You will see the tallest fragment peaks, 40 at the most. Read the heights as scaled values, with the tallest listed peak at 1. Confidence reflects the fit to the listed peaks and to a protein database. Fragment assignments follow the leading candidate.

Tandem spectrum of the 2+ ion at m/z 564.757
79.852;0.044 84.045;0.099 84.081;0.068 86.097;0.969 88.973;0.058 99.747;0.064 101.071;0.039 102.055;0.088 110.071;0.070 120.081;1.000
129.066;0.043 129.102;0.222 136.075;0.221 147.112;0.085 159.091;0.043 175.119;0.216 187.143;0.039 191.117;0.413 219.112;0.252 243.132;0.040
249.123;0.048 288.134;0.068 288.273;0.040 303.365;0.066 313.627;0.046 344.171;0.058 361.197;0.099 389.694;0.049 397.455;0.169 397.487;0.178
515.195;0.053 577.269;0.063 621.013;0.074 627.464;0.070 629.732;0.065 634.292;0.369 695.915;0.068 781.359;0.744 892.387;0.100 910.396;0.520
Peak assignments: y1 (175.119), y2 (361.197), y4 (577.269), y5 (634.292), y6 (781.359), y7 (910.396), b2 (219.112), y2-NH3 (344.171), y7-H2O (892.387), a2 (191.117), imm(E-H2O) (84.045), imm(E) (102.055), imm(F) (120.081), imm(W) (159.091)
Plausible peptides:
1. AFEFGSEWR (confident)
Modifications: none | Bonds covered: 6 of 8 | Species: Schistosoma mansoni | Observed mass: 1127.499 Da

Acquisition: This sample is of Schistosoma mansoni origin. Experimental condition: material: esophageal fragment of adult worm; time: adult, 45 days after mouse infection. The protease used was trypsin. The mass spectrometer used for acquisition was Q Exactive HF.